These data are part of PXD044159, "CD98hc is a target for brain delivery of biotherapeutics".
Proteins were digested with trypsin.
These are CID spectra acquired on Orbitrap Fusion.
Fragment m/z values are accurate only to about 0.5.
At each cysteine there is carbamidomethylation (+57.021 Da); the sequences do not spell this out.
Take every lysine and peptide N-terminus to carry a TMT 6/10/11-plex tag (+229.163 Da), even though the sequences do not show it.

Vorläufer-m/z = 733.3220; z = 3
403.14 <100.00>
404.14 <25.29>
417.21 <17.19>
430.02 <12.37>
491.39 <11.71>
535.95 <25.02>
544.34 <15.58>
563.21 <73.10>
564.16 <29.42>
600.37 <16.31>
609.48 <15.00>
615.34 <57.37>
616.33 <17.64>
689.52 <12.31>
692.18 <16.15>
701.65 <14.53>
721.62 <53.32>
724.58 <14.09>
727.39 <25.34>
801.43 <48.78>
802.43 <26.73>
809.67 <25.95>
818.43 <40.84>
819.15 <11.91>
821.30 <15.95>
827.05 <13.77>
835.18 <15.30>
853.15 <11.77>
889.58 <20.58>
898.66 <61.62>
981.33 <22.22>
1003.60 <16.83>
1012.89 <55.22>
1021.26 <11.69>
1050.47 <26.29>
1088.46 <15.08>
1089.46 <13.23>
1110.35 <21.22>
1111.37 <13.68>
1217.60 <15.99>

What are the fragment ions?
403.14	y(3)
563.21	y(4)
692.18	y(5)
821.30	y(6)
981.33	y(7)
491.39	y(7)^2+
1110.35	y(8)
544.34	b(4)
615.34	b(5)
801.43	b(6)
1088.46	b(9)
1217.60	b(10)
609.48	b(10)^2+
689.52	b(11)^2+
818.43	b(13)^2+
898.66	b(14)^2+
1012.89	b(16)^2+
535.95	b(9)-H2O^2+
600.37	b(10)-H2O^2+
889.58	b(14)-H2O^2+
1003.60	b(16)-H2O^2+
727.39	parent-H2O^3+
404.14	y(3) M+1
564.16	y(4) M+1
616.33	b(5) M+1
802.43	b(6) M+1
1089.46	b(9) M+1
1111.37	y(8) M+1

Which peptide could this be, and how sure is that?
SVGAAWGTEECEECPMR
Match probability: 0.99